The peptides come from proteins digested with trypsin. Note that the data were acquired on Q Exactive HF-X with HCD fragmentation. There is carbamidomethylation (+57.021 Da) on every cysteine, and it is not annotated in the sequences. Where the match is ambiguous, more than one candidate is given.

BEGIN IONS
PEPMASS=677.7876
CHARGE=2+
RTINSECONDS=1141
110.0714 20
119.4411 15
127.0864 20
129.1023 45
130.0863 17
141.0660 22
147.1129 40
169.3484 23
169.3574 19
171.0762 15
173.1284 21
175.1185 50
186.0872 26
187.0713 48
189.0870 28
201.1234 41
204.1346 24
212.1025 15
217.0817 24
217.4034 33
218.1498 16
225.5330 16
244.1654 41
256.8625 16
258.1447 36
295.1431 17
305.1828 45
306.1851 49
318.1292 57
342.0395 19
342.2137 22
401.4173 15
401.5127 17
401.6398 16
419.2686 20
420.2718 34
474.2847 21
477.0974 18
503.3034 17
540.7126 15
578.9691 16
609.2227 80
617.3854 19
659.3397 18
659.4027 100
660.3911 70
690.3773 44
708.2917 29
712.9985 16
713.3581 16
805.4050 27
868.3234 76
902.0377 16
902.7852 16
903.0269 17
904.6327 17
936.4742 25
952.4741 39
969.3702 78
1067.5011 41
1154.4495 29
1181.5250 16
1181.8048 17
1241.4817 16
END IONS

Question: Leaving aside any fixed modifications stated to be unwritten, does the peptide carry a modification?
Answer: Modifications to report: none.

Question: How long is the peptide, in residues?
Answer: 11 residues long.

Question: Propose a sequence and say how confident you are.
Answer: LSGQTCVCCNR
Est. probability: 99%
Lower-ranked matches: none in contention

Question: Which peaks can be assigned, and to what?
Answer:
175.1185,y1
609.2227,y4
708.2917,y5
868.3234,y6
969.3702,y7
1154.4495,y9
1241.4817,y10
201.1234,b2
258.1447,b3
173.1284,a2

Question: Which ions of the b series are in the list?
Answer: b2 and b3.

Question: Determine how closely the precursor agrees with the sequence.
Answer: Theory gives m/z 677.7867; the error is then +1.4 ppm.